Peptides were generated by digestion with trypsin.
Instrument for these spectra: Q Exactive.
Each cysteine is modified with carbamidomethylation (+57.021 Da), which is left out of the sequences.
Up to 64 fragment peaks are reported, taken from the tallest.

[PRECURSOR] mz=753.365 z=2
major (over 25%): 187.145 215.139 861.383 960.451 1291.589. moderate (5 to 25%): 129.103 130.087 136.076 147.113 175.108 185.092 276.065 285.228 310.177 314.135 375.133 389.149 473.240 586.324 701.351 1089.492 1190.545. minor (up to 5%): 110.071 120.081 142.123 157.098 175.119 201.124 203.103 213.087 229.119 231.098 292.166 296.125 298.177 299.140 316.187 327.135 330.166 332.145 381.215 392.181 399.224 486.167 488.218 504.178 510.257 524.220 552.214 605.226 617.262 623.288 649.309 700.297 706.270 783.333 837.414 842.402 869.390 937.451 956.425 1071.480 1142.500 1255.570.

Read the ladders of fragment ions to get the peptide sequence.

For precursor m/z 753.365 and charge 2+: neutral mass 1504.715 Da.

y series (read from the C-terminus; start 19.018, water plus a proton):
y1 147.113: +128.095 = K
y2 310.177: +163.064 = Y
y3 473.240: +163.063 = Y
y4 586.324: +113.084 = L/I
y5 701.351: +115.027 = D
y6 861.383: +160.032 = C(+57.02)
y7 960.451: +99.068 = V
y8 1089.492: +129.041 = E
y9 1190.545: +101.053 = T
y10 1291.589: +101.044 = T
Final y -> MH+: 214.13 = a mass that would fit L/I + T

The b series is read from the N-terminus and starts from a proton (1.007):
b2 215.139: +214.132 = a mass that would fit L/I + T
b3 316.187: +101.048 = T

Reading, N- to C-terminus: (214.132 Da)TTEVCDLYYK (unresolved stretches are given as masses). I and L are not distinguished.

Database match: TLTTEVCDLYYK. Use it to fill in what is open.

- TL: calculated 214.132, observed 214.132
Peptide mass: 1504.712 Da (calculated).

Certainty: secure
Peaks accounted for: y1-H2O+ at 129.103; y1-NH3+ at 130.087; Y immonium at 136.076; y1+ at 147.113; internal TT-CO at 175.108; internal TT-H2O at 185.092; a2+ at 187.145; internal EV-CO at 201.124; internal TT at 203.103; internal TE-H2O at 213.087; b2+ at 215.139; internal EV at 229.119; internal TE at 231.098; internal CD at 276.065; y2-H2O+ at 292.166; b3-H2O+ at 298.177; internal YY-CO at 299.140; y2+ at 310.177; internal TTE-H2O at 314.135; b3+ at 316.187; internal YY at 327.135; internal TEV at 330.166; internal TTE at 332.145; internal VCD at 375.133; internal EVC at 389.149; internal DLY at 392.181; b4-H2O+ at 399.224; y3+ at 473.240; internal VCDL at 488.218; internal EVCD at 504.178; internal CDLY at 552.214; y4+ at 586.324; y5+ at 701.351; y6+ at 861.383; y7+ at 960.451; y8-H2O+ at 1071.480; y8+ at 1089.492; y9+ at 1190.545; y10+ at 1291.589